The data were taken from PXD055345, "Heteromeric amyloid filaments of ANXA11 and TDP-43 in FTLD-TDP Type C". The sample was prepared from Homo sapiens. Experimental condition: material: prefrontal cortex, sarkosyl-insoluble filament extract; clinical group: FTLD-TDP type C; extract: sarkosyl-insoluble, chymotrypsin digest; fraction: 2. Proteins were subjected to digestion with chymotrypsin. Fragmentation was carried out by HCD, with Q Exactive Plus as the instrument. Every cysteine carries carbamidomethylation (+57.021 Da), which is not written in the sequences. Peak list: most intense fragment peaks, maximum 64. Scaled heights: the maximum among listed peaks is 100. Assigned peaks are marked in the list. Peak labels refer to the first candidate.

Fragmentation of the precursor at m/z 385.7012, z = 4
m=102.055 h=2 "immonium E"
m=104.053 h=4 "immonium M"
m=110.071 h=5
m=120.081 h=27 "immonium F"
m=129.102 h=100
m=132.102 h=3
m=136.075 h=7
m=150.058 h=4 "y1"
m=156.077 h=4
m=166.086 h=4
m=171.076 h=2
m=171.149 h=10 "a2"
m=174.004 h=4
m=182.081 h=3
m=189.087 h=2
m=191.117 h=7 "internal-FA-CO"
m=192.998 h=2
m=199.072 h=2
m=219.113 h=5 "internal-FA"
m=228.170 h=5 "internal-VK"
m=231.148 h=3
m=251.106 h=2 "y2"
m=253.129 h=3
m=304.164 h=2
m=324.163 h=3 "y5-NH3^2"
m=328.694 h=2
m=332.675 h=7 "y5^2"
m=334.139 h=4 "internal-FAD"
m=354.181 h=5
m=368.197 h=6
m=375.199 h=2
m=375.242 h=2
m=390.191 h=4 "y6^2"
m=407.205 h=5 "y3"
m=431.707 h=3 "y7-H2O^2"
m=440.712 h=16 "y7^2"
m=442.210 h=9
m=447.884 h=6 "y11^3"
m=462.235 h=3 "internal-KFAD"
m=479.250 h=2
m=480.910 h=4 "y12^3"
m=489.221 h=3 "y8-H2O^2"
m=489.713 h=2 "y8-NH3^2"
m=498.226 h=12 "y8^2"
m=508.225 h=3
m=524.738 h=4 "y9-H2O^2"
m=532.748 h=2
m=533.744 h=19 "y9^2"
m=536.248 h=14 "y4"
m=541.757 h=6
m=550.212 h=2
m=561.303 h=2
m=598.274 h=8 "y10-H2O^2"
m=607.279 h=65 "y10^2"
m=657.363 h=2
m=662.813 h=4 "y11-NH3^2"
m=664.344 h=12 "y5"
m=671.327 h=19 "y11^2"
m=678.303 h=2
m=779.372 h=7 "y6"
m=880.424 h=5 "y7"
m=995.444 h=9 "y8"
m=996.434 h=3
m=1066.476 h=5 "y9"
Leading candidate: VVKFADTDKERTM
Posterior probability: 0.99
Formula: C66H110N18O22S
Monoisotopic mass: 1538.7763 Da
Share of listed intensity explained: 61%
Protein match: CUGBP Elav-like family member 4 (CELF4, Q9BZC1)
Taxon: Homo sapiens
Residues whose order the peaks leave open: none